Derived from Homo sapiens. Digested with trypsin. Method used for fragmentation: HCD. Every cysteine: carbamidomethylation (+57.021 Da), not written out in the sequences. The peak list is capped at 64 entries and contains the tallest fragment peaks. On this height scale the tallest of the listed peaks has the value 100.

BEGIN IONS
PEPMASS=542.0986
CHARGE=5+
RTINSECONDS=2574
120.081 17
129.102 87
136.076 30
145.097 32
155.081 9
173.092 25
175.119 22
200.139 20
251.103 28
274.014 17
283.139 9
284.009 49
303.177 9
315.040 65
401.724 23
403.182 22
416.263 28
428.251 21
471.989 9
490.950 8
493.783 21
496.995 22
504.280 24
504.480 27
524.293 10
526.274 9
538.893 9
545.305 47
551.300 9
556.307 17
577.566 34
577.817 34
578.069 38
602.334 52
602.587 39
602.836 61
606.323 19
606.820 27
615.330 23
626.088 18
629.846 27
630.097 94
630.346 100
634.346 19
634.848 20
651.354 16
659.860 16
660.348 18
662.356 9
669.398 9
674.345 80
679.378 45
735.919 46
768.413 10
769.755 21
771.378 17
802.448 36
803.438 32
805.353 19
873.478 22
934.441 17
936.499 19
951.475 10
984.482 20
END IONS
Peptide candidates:
  ATQVFREQYILKQDLAKEEIQR, very strong, 99%
Calculated monoisotopic mass: 2705.4501 Da
Error: +2.4 ppm
Cleavages seen: 14 of 21
Protein: Nuclear pore complex protein Nup88 (NUP88, Q99567)
Location: 568-589
Residues the ladder does not order: A1-T2, Q3-V4, F5-I10
Marked peaks:
120.081,imm F
136.076,imm Y
145.097,a(2)
155.081,b(2)-H2O
173.092,b(2)
175.119,y(1)
283.139,b(3)-H2O
303.177,y(2)
401.724,y(6) 2+
416.263,y(3)
428.251,int(DLAK)
490.950,y(12) 3+
493.783,y(8) 2+
545.305,y(4)
551.300,y(9) 2+
606.323,y(10)-H2O 2+
606.820,y(10)-NH3 2+
615.330,y(10) 2+
674.345,y(5)
679.378,y(11) 2+
735.919,y(12) 2+
769.755,y(18) 3+
802.448,y(6)
803.438,b(13) 2+
873.478,y(7)